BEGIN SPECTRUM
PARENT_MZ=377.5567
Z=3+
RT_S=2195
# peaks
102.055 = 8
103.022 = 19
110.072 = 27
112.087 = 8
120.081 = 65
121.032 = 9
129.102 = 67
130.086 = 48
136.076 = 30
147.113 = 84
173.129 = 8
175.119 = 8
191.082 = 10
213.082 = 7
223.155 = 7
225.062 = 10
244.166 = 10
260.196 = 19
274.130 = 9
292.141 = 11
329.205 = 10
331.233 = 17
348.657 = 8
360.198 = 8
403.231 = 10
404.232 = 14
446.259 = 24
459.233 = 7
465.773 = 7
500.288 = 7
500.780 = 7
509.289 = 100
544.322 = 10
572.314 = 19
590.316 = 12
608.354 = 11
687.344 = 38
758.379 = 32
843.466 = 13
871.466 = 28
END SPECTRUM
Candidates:
  ISRQSIDALK: near certain
Mods: none | Formula: C48H87N15O16 | Precursor mass error: +2.4 ppm | Bonds covered: 7 of 9 | Source protein: Eukaryotic translation initiation factor 5B (Eif5b, Q05D44) | Protein positions: 1182-1191 | Observed mass: 1129.648 Da | Order not shown by the fragments: R3-S5
Ion assignments:
509.289 → y9^2
147.113 → y1
129.102 → y1-18
130.086 → y1-17
871.466 → b8
446.259 → y4
572.314 → b5
260.196 → y2
331.233 → y3
843.466 → a8
544.322 → a5
173.129 → a2
112.087 → imm. R-17
500.780 → y9-17^2
459.233 → internal-SRQS
500.288 → y9-18^2
465.773 → y8^2

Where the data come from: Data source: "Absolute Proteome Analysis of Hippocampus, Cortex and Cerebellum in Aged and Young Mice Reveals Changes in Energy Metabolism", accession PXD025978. The sample is from Mus musculus. Sample details: strain: C57BL/10J; extract: SDS lysate, MED FASP LysC and trypsin digest. Enzyme used for proteolysis: trypsin. Fragment spectra were generated by HCD and measured on Q Exactive HF.